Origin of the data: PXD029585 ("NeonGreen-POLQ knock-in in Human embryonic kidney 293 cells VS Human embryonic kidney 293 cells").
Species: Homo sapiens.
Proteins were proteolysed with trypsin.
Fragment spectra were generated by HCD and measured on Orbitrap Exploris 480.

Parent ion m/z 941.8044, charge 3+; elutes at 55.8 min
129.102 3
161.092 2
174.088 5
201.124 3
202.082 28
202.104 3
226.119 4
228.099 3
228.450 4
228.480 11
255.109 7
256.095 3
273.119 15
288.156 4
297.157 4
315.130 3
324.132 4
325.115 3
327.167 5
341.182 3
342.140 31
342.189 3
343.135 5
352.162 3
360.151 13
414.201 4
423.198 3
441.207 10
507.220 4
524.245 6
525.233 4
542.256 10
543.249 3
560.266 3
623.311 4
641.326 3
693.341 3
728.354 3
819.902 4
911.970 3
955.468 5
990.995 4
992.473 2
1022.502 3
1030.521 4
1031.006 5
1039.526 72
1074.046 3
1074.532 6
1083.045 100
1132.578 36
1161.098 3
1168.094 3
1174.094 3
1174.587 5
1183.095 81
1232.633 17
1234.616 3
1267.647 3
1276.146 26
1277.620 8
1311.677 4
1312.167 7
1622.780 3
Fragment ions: 1022.502 -> y9, 819.902 -> y16++, 911.970 -> y18++ +AI, 955.468 -> y19++ +S, 990.995 -> y20++ +A, 1039.526 -> y21++ +P, 1083.045 -> y22++ +S, 1132.578 -> y23++ +V, 1183.095 -> y24++ +T, 1232.633 -> y25++ +V, 1276.146 -> y26++ +S, 1311.677 -> y27++ +A, 202.082 -> b2 +NS, 273.119 -> b3 +A, 360.151 -> b4 +S, 560.266 -> b6 +VT, 1030.521 -> y21-H2O++, 1031.006 -> y21-NH3++, 1074.046 -> y22-H2O++, 1074.532 -> y22-NH3++, 1174.094 -> y24-H2O++, 1174.587 -> y24-NH3++, 1267.647 -> y26-NH3++, 255.109 -> b3-H2O, 256.095 -> b3-NH3, 342.140 -> b4-H2O, 441.207 -> b5-H2O, 542.256 -> b6-H2O, 641.326 -> b7-H2O, 728.354 -> b8-H2O, 174.088 -> a2, 201.124 -> int VT, 288.156 -> int SVT, 327.167 -> int PASA, 342.189 -> int ANR
Candidate sequences:
* NSASVTVSPASAIQTSAGATANRFQSGSR (confidence 0.90)
Mods: none
Elemental formula: C115H191N39O44
Theoretical neutral mass: 2822.3907 Da
Cleavages seen: 12 of 28
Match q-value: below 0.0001
Protein: BTB/POZ domain-containing protein KCTD18 (KCTD18, Q6PI47)
Protein positions: 291-319
Organism: Homo sapiens
Observed mass: 2822.391 Da
Order taken from the database: N1-S2, A12-I13, Q14-T20, A21-R29